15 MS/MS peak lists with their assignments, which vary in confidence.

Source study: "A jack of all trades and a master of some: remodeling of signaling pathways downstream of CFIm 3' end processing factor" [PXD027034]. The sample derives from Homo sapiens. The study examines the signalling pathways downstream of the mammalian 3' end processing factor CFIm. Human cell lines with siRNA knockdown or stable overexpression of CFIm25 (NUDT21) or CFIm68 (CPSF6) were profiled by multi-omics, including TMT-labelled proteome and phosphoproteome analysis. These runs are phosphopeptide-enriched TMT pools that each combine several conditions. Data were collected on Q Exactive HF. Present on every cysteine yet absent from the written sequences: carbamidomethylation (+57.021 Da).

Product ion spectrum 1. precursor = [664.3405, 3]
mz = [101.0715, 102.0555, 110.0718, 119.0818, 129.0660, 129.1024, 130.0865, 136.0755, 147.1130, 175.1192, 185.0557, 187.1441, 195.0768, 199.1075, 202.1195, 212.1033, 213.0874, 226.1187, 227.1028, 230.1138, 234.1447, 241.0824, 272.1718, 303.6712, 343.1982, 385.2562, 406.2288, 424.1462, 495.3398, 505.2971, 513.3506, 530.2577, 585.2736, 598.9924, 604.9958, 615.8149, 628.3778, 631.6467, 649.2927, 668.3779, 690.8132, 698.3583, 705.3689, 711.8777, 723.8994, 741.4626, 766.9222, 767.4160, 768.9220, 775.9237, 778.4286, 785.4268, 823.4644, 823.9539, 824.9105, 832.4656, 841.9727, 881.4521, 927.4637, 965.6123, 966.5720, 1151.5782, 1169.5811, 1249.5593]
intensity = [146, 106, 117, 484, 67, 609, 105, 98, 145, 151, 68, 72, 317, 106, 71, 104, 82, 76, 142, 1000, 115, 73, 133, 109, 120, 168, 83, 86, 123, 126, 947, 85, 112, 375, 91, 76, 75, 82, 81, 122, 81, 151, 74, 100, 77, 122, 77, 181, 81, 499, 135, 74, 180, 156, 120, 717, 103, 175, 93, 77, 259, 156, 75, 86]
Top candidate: TQLSQGRSS(+79.97)PQLDPLRK (75%); or TQLSQGRS(+79.97)SPQLDPLRK (20%)
The fragments leave the site open.
Protein match: Protein LSM14 homolog A (LSM14A, Q8ND56)
Species: Homo sapiens
Neutral mass: 1990.000 Da
Interpreted peaks under the best match: 147.1130 is y1, 513.3506 is y4, 628.3778 is y5, 741.4626 is y6, 966.5720 is y8, 824.9105 is y14++, 881.4521 is y15++, 230.1138 is b2, 343.1982 is b3, 129.1024 is y1-H2O, 130.0865 is y1-NH3, 495.3398 is y4-H2O, 668.3779 is y12-H3PO4++, 775.9237 is y14-H3PO4++, 832.4656 is y15-H3PO4++, 212.1033 is b2-H2O, 213.0874 is b2-NH3, 927.4637 is b9-H3PO4, 202.1195 is a2, 226.1187 is int. PQ, 101.0715 is imm Q

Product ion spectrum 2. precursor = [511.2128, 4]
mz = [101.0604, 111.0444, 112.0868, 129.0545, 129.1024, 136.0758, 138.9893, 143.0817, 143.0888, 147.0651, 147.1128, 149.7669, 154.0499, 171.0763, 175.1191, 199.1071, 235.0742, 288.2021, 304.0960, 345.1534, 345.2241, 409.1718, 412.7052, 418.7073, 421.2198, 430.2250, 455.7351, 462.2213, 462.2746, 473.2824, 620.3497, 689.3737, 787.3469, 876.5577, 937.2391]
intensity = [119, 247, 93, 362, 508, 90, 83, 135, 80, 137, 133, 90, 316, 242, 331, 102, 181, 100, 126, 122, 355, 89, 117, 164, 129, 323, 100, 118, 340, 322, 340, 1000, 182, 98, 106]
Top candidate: no reliable match
Neutral mass: 2040.822 Da

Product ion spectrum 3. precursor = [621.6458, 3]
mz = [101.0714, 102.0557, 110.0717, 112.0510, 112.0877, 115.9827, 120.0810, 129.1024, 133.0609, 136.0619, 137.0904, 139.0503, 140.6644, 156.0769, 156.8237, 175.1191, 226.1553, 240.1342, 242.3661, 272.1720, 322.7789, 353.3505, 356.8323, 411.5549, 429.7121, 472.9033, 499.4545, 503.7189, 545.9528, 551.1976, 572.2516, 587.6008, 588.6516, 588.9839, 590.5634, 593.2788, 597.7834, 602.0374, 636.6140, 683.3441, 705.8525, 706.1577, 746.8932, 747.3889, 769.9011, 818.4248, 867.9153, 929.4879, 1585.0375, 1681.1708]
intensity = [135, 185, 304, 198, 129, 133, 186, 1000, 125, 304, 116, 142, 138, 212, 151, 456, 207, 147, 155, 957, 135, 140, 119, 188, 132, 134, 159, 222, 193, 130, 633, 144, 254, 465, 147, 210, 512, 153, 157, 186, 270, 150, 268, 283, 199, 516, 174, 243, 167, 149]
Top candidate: unknown
Neutral mass: 1861.916 Da

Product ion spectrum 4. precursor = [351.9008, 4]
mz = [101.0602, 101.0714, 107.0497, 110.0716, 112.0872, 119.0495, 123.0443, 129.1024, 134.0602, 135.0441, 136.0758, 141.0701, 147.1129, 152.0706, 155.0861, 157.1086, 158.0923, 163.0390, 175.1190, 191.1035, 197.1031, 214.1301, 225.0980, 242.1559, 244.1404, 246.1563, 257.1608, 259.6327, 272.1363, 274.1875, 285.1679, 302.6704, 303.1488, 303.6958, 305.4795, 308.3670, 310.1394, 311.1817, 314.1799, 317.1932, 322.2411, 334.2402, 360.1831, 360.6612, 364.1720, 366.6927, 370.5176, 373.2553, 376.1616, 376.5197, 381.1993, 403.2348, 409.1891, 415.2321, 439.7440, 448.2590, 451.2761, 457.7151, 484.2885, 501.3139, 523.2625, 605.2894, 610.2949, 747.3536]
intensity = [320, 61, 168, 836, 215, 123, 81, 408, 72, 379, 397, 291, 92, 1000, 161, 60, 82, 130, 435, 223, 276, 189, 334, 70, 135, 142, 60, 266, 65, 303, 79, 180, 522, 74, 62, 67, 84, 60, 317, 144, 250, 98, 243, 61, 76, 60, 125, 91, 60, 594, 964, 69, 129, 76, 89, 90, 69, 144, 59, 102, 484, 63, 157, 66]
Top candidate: unknown
Neutral mass: 1403.574 Da

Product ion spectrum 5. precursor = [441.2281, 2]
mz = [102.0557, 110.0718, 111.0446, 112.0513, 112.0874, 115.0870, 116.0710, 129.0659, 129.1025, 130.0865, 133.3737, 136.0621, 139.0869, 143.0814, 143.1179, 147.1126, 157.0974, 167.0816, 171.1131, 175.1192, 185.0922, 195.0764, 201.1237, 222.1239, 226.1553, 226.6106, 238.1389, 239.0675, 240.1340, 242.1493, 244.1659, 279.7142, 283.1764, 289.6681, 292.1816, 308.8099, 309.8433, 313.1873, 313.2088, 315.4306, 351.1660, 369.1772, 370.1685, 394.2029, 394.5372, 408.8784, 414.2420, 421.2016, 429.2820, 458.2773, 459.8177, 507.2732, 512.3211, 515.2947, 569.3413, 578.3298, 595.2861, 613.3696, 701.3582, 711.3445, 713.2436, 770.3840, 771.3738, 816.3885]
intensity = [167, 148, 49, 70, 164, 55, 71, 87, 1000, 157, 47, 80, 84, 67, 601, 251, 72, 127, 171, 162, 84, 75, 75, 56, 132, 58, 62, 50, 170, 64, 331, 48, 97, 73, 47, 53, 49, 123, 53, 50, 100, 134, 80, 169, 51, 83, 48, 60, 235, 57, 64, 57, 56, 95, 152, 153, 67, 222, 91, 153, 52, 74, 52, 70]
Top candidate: AVTKAS(+79.97)PK (99%)
Elemental formula: C35H65N10O14P
Monoisotopic mass: 880.4419 Da
Precursor error: -0.3 ppm
Matched intensity: 41%
Neutral mass: 880.442 Da
Interpreted peaks: 147.1126 is y1, 244.1659 is y2, 711.3445 is y6, 171.1131 is b2, 129.1025 is y1-H2O, 130.0865 is y1-NH3, 226.1553 is y2-H2O, 313.1873 is y3-H3PO4, 512.3211 is y5-H3PO4, 613.3696 is y6-H3PO4, 143.1179 is a2

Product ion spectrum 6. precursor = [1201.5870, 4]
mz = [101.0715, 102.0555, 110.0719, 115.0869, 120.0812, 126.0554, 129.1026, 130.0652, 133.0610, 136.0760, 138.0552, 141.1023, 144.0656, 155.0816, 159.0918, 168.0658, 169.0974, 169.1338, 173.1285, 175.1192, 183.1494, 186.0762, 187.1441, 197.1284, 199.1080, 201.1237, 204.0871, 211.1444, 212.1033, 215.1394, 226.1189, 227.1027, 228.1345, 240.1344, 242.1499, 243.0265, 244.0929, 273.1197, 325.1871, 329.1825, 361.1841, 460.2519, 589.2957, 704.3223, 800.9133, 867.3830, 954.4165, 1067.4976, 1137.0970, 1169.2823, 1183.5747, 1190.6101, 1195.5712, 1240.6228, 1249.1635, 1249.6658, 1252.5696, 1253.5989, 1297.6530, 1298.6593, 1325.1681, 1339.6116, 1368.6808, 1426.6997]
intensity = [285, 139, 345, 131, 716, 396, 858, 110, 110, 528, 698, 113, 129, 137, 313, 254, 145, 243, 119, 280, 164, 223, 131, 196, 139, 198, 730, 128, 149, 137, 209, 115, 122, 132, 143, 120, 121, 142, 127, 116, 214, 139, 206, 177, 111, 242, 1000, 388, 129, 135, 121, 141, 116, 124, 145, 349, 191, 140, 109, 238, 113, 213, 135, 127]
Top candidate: none found
Neutral mass: 4802.319 Da

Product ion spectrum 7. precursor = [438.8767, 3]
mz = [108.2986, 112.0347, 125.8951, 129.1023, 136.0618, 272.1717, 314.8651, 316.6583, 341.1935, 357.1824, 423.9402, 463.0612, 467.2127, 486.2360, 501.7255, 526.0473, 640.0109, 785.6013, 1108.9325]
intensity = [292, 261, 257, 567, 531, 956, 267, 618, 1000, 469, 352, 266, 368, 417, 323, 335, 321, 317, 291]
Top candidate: not identified
Neutral mass: 1313.608 Da

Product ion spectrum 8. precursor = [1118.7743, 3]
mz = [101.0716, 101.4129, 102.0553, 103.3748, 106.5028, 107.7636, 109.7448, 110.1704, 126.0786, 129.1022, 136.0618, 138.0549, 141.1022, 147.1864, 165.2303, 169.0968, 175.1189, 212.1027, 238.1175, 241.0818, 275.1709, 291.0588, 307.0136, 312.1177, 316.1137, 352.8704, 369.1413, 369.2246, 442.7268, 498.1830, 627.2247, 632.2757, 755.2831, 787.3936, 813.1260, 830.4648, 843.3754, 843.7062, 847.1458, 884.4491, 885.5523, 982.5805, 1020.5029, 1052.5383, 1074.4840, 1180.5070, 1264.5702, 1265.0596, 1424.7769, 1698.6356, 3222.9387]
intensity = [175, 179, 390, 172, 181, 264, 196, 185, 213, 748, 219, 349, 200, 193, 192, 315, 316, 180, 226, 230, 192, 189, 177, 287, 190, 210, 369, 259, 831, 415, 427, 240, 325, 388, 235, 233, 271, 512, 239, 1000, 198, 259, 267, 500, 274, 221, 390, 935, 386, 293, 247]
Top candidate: no peptide assigned
Neutral mass: 3353.301 Da

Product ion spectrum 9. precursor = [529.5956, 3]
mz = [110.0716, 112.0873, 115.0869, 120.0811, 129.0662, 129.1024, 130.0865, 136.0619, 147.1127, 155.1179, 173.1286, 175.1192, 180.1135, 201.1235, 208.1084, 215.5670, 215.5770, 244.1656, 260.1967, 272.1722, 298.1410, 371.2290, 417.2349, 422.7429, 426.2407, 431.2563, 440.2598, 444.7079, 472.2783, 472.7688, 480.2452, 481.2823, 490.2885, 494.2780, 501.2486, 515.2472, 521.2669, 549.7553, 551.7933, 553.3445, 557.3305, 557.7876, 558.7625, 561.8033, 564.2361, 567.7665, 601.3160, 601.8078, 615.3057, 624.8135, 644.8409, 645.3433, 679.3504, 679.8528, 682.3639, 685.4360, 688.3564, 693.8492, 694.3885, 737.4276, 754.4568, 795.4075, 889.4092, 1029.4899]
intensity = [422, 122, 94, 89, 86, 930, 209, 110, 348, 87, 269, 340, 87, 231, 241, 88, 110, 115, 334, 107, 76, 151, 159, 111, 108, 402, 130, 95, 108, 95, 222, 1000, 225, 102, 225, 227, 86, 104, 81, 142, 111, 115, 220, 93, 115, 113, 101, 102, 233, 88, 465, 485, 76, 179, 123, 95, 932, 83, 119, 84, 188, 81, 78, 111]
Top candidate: LSSVDRHHS(+79.97)VEIK (99%)
Elemental formula: C64H108N21O24P
Monoisotopic mass: 1585.7614 Da
Precursor error: +2.3 ppm
Matched intensity: 46%
Protein match: Scaffold attachment factor B2 (SAFB2, Q14151)
Species: Homo sapiens
Neutral mass: 1585.765 Da
Interpreted peaks: 147.1127 is y1, 260.1967 is y2, 201.1235 is b2, 795.4075 is b7, 129.1024 is y1-H2O, 130.0865 is y1-NH3, 371.2290 is y3-H2O, 557.3305 is y5-H3PO4, 694.3885 is y6-H3PO4, 494.2780 is y8-H3PO4++, 551.7933 is y9-H3PO4++, 644.8409 is y11-H3PO4++, 688.3564 is y12-H3PO4++, 501.2486 is b9-H3PO4++, 615.3057 is b11-H3PO4++, 173.1286 is a2, 110.0716 is imm H, 112.0873 is imm R-NH3, 645.3433 is y11-H3PO4++ isotope

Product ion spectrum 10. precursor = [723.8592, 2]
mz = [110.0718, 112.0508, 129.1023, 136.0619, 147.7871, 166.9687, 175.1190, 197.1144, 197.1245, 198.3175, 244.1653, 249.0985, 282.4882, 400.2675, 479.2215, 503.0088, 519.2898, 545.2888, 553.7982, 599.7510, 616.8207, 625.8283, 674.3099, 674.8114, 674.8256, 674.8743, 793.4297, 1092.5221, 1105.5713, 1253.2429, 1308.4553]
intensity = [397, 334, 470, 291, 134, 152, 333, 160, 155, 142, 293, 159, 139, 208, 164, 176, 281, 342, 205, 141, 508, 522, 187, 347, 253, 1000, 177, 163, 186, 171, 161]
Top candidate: none found
Neutral mass: 1445.704 Da

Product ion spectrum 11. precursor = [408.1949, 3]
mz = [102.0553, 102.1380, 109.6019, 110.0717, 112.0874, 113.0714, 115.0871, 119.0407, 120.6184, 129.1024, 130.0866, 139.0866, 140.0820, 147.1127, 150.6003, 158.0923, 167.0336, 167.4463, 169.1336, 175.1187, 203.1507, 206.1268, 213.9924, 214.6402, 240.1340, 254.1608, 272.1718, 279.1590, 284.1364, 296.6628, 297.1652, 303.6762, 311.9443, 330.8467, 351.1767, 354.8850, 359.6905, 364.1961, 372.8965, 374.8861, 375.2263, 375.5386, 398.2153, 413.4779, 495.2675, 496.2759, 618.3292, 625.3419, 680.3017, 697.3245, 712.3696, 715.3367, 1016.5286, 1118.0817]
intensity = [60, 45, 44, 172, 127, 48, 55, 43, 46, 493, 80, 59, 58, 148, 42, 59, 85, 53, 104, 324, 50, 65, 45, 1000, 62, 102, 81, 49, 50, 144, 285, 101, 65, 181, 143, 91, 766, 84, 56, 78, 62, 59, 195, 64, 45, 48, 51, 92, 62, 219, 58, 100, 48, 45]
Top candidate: RT(+79.97)GTPSDPRR (55%); or RTGT(+79.97)PSDPRR (45%)
The fragments leave the site open.
Protein match: Catenin delta-1 (CTNND1, O60716)
Species: Homo sapiens
Neutral mass: 1221.563 Da
Interpreted peaks under the best match: 175.1187 is y1, 214.6402 is y3++, 364.1961 is y6++, 680.3017 is b6, 158.0923 is y1-NH3, 206.1268 is y3-NH3++, 297.1652 is b3-H3PO4, 398.2153 is b4-H3PO4, 495.2675 is b5-H3PO4, 697.3245 is b7-H3PO4, 375.5386 is p-H3PO4+++, 112.0874 is imm R-NH3

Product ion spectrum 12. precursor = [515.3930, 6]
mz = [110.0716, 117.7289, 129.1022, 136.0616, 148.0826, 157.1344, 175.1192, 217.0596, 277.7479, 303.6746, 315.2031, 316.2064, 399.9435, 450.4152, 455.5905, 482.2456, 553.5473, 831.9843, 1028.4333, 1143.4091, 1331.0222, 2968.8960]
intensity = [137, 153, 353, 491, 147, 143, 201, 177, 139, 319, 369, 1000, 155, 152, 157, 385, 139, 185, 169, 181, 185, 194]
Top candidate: unknown
Neutral mass: 3086.314 Da

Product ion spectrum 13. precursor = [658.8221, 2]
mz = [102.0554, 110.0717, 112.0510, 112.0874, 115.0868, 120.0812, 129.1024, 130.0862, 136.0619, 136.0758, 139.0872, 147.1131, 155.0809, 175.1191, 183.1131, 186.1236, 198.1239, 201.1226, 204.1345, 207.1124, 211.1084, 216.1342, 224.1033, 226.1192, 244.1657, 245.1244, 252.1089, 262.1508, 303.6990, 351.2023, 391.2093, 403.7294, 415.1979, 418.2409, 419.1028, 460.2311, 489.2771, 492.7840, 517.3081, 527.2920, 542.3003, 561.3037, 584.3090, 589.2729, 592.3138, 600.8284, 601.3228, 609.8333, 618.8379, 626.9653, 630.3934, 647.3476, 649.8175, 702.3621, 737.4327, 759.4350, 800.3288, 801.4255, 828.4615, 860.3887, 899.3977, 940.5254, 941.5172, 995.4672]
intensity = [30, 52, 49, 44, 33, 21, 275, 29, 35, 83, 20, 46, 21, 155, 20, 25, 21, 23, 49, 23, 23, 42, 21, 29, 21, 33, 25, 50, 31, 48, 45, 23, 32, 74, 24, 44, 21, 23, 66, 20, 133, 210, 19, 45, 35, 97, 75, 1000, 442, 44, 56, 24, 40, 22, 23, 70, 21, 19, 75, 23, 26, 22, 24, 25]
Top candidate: YARS(+79.97)EIVGVSR (99%)
Elemental formula: C53H90N17O20P
Monoisotopic mass: 1315.6286 Da
Precursor error: +0.8 ppm
Matched intensity: 47%
Protein match: Plakophilin-2 (PKP2, Q99959)
Species: Homo sapiens
Neutral mass: 1315.630 Da
Interpreted peaks: 175.1191 is y1, 262.1508 is y2, 418.2409 is y4, 517.3081 is y5, 630.3934 is y6, 759.4350 is y7, 391.2093 is b3, 800.3288 is b6, 899.3977 is b7, 245.1244 is y2-NH3, 828.4615 is y8-H3PO4, 492.7840 is y9-H3PO4++, 460.2311 is b4-H3PO4, 589.2729 is b5-H3PO4, 702.3621 is b6-H3PO4, 801.4255 is b7-H3PO4, 207.1124 is a2, 609.8333 is p-H3PO4++, 649.8175 is p-H2O++, 102.0554 is imm E, 112.0874 is imm R-NH3, 136.0758 is imm Y

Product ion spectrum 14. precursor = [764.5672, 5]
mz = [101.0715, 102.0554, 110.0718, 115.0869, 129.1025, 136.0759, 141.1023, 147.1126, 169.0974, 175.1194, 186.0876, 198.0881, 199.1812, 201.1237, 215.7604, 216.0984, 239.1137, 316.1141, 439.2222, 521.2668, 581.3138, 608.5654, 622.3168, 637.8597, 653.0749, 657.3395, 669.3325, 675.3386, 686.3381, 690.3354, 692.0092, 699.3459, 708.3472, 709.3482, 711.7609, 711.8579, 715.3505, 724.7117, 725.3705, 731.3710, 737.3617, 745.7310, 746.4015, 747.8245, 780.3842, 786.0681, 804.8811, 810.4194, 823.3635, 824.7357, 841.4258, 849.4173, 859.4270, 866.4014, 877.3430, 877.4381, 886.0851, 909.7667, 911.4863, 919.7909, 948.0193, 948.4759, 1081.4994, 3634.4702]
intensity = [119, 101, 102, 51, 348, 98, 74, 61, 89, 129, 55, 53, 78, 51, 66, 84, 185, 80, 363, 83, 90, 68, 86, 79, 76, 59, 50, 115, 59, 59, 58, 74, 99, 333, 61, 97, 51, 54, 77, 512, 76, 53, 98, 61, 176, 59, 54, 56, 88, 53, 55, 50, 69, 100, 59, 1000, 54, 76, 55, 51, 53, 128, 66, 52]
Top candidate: unidentified
Neutral mass: 3817.800 Da

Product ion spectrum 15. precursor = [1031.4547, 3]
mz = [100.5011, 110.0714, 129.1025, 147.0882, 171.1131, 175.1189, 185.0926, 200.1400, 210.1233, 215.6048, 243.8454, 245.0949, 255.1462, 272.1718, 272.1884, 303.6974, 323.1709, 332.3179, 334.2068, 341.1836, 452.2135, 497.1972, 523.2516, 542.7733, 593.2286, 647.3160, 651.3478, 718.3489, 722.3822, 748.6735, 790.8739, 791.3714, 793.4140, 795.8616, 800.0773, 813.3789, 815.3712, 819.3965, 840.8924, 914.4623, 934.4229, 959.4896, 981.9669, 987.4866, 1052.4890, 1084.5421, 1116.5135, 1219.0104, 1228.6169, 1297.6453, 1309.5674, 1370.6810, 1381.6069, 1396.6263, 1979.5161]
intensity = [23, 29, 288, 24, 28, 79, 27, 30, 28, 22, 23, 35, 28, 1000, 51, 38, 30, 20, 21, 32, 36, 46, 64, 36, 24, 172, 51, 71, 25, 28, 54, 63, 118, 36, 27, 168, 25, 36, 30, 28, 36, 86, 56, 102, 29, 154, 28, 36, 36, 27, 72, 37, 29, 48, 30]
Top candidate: none found
Neutral mass: 3091.342 Da